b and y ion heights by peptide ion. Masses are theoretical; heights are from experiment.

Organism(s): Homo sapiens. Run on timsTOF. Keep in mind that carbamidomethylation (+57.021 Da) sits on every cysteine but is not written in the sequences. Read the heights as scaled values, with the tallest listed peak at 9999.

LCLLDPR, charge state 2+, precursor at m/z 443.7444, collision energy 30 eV
[
mz:272.172 ab:7123 y(2)
mz:274.122 ab:3964 b(2)
mz:387.199 ab:5746 y(3)
mz:387.206 ab:3391 b(3)
mz:613.367 ab:3964 y(5)
mz:773.397 ab:9999 y(6)
]

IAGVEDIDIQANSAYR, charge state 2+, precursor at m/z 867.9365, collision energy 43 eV
[
mz:341.218 ab:8637 b(4)
mz:409.219 ab:9999 y(3)
mz:585.288 ab:6362 b(6)
mz:809.390 ab:8861 y(7)
mz:922.474 ab:6479 y(8)
mz:1037.501 ab:1023 y(9)
mz:1150.585 ab:7045 y(10)
]

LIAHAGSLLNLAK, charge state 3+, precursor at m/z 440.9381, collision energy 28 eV
[
mz:218.150 ab:7065 y(2)
mz:227.175 ab:2885 b(2)
mz:298.213 ab:3845 b(3)
mz:331.234 ab:3606 y(3)
mz:435.271 ab:6728 b(4)
mz:445.277 ab:9999 y(4)
mz:506.309 ab:7402 b(5)
mz:512.301 ab:8940 y(10)++
mz:547.819 ab:5771 y(11)++
mz:552.332 ab:5527 b(11)++
mz:558.361 ab:7402 y(5)
mz:563.330 ab:3557 b(6)
mz:604.362 ab:4326 y(12)++
mz:650.362 ab:8896 b(7)
mz:671.445 ab:3174 y(6)
mz:758.477 ab:2019 y(7)
mz:763.446 ab:2885 b(8)
mz:815.499 ab:6059 y(8)
mz:876.530 ab:2452 b(9)
mz:886.536 ab:6059 y(9)
mz:990.573 ab:625 b(10)
]

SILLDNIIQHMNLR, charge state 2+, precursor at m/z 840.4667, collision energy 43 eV
[
mz:288.203 ab:9999 y(2)
mz:314.207 ab:4689 b(3)
mz:402.246 ab:4336 y(3)
mz:533.286 ab:4602 y(4)
mz:656.361 ab:2478 b(6)
mz:670.345 ab:4602 y(5)
mz:798.404 ab:7699 y(6)
mz:911.488 ab:6196 y(7)
mz:1024.572 ab:3361 y(8)
mz:1138.615 ab:4602 y(9)
mz:1253.642 ab:4602 y(10)
mz:1278.688 ab:3452 b(11)
mz:1366.726 ab:885 y(11)
]

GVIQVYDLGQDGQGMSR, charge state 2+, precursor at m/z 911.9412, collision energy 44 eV
[
mz:262.151 ab:3755 y(2)
mz:270.181 ab:3825 b(3)
mz:393.191 ab:5263 y(3)
mz:398.240 ab:5297 b(4)
mz:450.213 ab:2702 y(4)
mz:497.308 ab:6420 b(5)
mz:578.271 ab:2702 y(5)
mz:635.293 ab:5927 y(6)
mz:660.372 ab:4069 b(6)
mz:750.320 ab:4384 y(7)
mz:775.398 ab:3088 b(7)
mz:878.378 ab:3545 y(8)
mz:888.483 ab:4455 b(8)
mz:935.400 ab:9999 y(9)
mz:945.504 ab:2666 b(9)
mz:1048.484 ab:6772 y(10)
mz:1163.511 ab:3122 y(11)
mz:1245.611 ab:1894 b(12)
mz:1326.574 ab:3403 y(12)
mz:1425.643 ab:983 y(13)
mz:1553.701 ab:1894 y(14)
]

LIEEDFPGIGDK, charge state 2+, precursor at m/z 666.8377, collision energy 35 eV
[
mz:227.175 ab:9276 b(2)
mz:319.161 ab:5580 y(3)
mz:356.218 ab:7533 b(3)
mz:485.261 ab:5288 b(4)
mz:600.288 ab:3261 b(5)
mz:848.415 ab:9999 y(8)
mz:977.457 ab:6157 y(9)
mz:1106.500 ab:6450 y(10)
mz:1219.584 ab:3044 y(11)
]

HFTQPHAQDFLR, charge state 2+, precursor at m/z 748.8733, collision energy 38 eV
[
mz:285.135 ab:3071 b(2)
mz:386.182 ab:2490 b(3)
mz:435.271 ab:2946 y(3)
mz:748.353 ab:4233 b(6)
mz:749.394 ab:9999 y(6)
mz:886.453 ab:1286 y(7)
mz:983.506 ab:1328 y(8)
mz:1062.475 ab:2075 b(9)
mz:1111.564 ab:3320 y(9)
mz:1212.612 ab:2075 y(10)
]

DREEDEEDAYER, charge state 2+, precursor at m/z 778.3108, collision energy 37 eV
[
mz:530.221 ab:676 b(4)
mz:538.262 ab:9999 y(4)
mz:645.247 ab:1554 b(5)
mz:653.289 ab:1824 y(5)
mz:774.290 ab:4121 b(6)
mz:782.332 ab:6825 y(6)
mz:903.333 ab:2771 b(7)
mz:911.374 ab:5205 y(7)
mz:1018.360 ab:3581 b(8)
mz:1026.401 ab:4729 y(8)
mz:1089.397 ab:2027 b(9)
mz:1155.444 ab:3039 y(9)
mz:1284.486 ab:4663 y(10)
mz:1381.503 ab:2433 b(11)
]

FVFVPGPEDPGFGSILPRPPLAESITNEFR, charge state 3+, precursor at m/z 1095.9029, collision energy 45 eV
[
mz:247.144 ab:8759 b(2)
mz:394.213 ab:2627 b(3)
mz:493.281 ab:5693 b(4)
mz:590.334 ab:3283 b(5)
mz:647.355 ab:7079 b(6)
mz:988.477 ab:3283 b(9)
mz:1207.129 ab:6059 y(22)++
mz:1320.177 ab:5839 y(24)++
mz:1397.214 ab:9999 y(26)++
]

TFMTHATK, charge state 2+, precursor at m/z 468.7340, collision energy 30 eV
[
mz:249.123 ab:4253 b(2)
mz:319.198 ab:5385 y(3)
mz:380.164 ab:3530 b(3)
mz:456.257 ab:3122 y(4)
mz:557.304 ab:3755 y(5)
mz:618.270 ab:1810 b(5)
mz:688.345 ab:9999 y(6)
mz:689.308 ab:2171 b(6)
mz:835.413 ab:3213 y(7)
]

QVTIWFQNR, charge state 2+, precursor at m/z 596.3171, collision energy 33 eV
[
mz:329.182 ab:1688 b(3)
mz:442.266 ab:6235 b(4)
mz:564.289 ab:9999 y(4)
mz:750.368 ab:9999 y(5)
mz:863.452 ab:4545 y(6)
mz:964.500 ab:3635 y(7)
]